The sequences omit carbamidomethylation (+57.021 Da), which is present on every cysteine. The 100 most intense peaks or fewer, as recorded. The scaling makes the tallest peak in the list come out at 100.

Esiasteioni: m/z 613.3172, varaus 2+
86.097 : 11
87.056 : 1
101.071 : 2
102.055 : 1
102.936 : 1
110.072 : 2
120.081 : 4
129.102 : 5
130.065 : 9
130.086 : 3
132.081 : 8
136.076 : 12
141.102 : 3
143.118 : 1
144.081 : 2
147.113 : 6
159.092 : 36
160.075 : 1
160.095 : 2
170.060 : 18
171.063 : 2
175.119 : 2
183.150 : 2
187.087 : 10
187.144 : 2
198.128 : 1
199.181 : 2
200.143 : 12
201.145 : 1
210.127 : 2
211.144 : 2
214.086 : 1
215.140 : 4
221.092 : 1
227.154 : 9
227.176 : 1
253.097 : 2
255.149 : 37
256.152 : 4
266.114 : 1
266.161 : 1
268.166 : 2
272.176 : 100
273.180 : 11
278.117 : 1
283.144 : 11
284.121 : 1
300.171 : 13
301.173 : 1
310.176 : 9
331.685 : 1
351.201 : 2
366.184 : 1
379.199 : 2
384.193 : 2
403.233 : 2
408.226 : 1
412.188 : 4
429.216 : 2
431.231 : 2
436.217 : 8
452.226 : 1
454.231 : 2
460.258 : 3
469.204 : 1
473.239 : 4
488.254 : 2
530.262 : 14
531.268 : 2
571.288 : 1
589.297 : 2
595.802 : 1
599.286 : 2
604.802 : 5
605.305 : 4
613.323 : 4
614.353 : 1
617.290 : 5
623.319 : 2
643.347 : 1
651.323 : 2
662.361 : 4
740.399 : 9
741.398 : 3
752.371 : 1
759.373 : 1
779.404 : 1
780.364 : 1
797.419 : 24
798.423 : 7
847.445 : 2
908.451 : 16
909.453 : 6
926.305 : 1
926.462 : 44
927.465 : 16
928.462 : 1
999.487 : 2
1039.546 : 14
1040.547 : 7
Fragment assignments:
m/z 147.11: y1 +K
m/z 310.18: y2 +Y
m/z 473.24: y3 +Y
m/z 530.26: y4 +G
m/z 643.35: y5 +L
m/z 740.40: y6 +P
m/z 797.42: y7 +G
m/z 926.46: y8 +E
m/z 1039.55: y9 +I
m/z 300.17: b2 +WI
m/z 429.22: b3 +E
m/z 129.10: y1-H2O
m/z 130.09: y1-NH3
m/z 908.45: y8-H2O
m/z 272.18: a2
m/z 604.80: prec-NH3 2+
m/z 183.15: int. PL-CO
m/z 211.14: int. PL
m/z 221.09: int. GY
m/z 268.17: int. GPL
m/z 431.23: int. PLGY
m/z 86.10: imm(L/I)
m/z 102.06: imm(E)
m/z 136.08: imm(Y)
m/z 159.09: imm(W)
m/z 160.10: imm(W) isotope
m/z 273.18: a2 isotope
m/z 301.17: b2 isotope
m/z 531.27: y4 isotope
m/z 605.31: prec-NH3 2+ isotope
m/z 741.40: y6 isotope
m/z 798.42: y7 isotope
m/z 909.45: y8-H2O isotope
m/z 927.47: y8 isotope
m/z 928.46: y8 2nd isotope
m/z 1040.55: y9 isotope
Proposed peptide: WIEGPLGYYK
Conf.: very high
Theoretical neutral mass: 1224.6179 Da
Precursor mass error: +1.6 ppm
Share of listed intensity explained: 64%
Backbone bonds with an ion: 9 of 9
From protein: Fatty acid synthase (PSYICH_LOCUS15116, A0A9P0DBQ1)
Protein positions: 1437-1446
Residues whose order the peaks leave open: none

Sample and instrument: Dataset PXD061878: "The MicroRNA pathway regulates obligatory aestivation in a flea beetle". The biological material was derived from Psylliodes chrysocephalus. Recorded for this sample: material: whole body, adult females (pool of 4). Proteins were digested with trypsin. Which instrument and fragmentation? Q Exactive and HCD.